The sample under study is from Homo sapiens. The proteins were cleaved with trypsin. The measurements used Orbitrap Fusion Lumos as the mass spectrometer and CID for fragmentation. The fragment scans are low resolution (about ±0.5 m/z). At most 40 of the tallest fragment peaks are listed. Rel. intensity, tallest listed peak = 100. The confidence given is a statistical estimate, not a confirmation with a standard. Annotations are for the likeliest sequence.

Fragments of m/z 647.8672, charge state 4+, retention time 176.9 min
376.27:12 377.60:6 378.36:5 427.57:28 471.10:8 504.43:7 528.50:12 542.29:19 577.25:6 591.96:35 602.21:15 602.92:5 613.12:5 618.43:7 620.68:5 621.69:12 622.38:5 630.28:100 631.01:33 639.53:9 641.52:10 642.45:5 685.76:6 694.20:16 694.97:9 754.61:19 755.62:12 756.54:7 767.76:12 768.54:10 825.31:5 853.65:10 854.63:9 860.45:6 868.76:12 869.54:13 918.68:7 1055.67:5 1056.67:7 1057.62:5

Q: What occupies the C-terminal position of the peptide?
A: Lysine, symbol K.

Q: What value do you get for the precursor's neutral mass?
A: 2587.440 Da, from (m/z − 1.00728) × 4.

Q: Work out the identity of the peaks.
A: {"376.27": "y1", "504.43": "y2", "618.43": "y3", "630.28": "y10^2+", "694.20": "y11^2+", "767.76": "y12^2+", "825.31": "y13^2+", "868.76": "y14^2+", "528.50": "b3", "641.52": "b4", "754.61": "b5", "853.65": "b6", "427.57": "b6^2+", "471.10": "b7^2+", "1055.67": "b8", "1056.67": "y8-H2O", "642.45": "b4 13C", "755.62": "b5 13C"}

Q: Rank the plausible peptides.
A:
1. (+229.16)-QLGIIVSDFQPSSQAGLNQK(+229.16): 0.99

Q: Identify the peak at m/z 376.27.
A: Ion: y1. m/z: 376.27. Corresponds to the last residue (K), charge 1+.